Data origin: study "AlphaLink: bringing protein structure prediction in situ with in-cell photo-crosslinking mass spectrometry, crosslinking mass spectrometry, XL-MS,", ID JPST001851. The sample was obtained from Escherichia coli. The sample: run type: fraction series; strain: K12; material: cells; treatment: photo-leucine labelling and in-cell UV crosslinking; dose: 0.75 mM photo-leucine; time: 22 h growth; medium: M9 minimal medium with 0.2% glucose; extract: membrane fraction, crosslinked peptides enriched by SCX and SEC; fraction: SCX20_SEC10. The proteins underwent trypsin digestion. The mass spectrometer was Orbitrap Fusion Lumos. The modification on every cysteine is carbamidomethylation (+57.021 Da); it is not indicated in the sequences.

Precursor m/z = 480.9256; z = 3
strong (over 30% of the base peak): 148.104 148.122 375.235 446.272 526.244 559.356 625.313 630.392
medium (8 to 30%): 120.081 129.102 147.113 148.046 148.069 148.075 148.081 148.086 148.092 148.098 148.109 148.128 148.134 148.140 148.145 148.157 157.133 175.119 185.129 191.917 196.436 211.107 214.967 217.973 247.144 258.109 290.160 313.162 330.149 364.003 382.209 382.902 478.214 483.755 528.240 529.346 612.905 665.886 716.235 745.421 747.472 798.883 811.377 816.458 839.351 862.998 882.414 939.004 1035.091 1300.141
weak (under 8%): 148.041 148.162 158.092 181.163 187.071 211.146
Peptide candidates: {"HSLMGVADALAISR": "high"}
Molecular formula: C61H105N19O19S | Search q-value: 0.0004 | Measured neutral mass: 1439.755 Da
Annotation: 175.119 y1; 375.235 y3; 446.272 y4; 559.356 y5; 630.392 y6; 745.421 y7; 816.458 y8; 526.244 b5; 625.313 b6; 313.162 b6²⁺; 811.377 b8; 882.414 b9; 158.092 y1-NH3; 258.109 internal-ADA